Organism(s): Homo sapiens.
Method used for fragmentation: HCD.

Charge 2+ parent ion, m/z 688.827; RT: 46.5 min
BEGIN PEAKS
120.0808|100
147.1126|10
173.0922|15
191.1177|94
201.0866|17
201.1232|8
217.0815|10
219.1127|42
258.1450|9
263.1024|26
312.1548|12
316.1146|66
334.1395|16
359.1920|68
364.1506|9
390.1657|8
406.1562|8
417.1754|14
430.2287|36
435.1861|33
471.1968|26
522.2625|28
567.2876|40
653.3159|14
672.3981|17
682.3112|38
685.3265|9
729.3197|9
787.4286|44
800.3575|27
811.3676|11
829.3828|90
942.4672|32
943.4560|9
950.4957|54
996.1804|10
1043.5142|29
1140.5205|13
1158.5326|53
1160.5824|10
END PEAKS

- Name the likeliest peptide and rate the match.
  1. AFDTLFDHAPDK, 0.99

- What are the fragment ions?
  120.08 [immonium F] | 147.11 [y1] | 191.12 [a2] | 217.08 [internal-DT] | 219.11 [b2] | 263.10 [internal-FD] | 334.14 [b3] | 359.19 [y3] | 364.15 [internal-FDT] | 417.18 [b4-H2O] | 430.23 [y4] | 435.19 [b4] | 471.20 [internal-FDHA] | 522.26 [y9(2+)] | 567.29 [y5] | 682.31 [y6] | 811.37 [y7-H2O] | 829.38 [y7] | 942.47 [y8] | 1043.51 [y9] | 1140.52 [y10-H2O] | 1158.53 [y10]